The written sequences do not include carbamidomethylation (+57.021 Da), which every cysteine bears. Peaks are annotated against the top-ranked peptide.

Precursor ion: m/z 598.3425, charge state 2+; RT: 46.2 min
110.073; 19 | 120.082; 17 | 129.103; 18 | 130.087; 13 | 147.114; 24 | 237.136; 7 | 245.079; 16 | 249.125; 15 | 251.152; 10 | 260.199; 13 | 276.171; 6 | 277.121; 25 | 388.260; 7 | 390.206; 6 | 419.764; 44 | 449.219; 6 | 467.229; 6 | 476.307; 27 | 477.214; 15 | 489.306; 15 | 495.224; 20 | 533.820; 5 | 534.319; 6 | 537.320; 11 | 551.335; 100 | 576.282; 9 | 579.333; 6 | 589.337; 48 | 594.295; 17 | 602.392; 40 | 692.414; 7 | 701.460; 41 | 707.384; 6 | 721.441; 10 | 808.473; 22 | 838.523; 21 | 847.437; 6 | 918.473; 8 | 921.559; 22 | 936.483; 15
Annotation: y1 147.114, y2 260.199, y4 388.260, y5 489.306, y6 602.392, y7 701.460, y8 838.523, y8 2+ 419.764, y9 2+ 476.307, y10 2+ 533.820, b2 245.079, b4 495.224, b5 594.295, b6 707.384, b9 936.483, y1-H2O 129.103, y1-NH3 130.087, b4-H2O 477.214, b5-H2O 576.282, b8-H2O 847.437, b9-H2O 918.473, a4 467.229, p-H2O 2+ 589.337, HV internal 237.136, IH internal 251.152, immonium H 110.073, y10 2+ iso1 534.319
Best candidate: EDIHVITGALK (very strong, 99%)
Mods: none
Chemical formula: C53H90N14O17
Calculated monoisotopic mass: 1194.6608 Da
Precursor mass error: +8.0 ppm
Intensity explained: 65%
Bonds covered: 9 of 10
Species: Homo sapiens
Observed mass: 1194.670 Da
Residues whose order the peaks leave open: G8-A9

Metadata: Sample species: Homo sapiens. The technique used to fragment the peptides was HCD.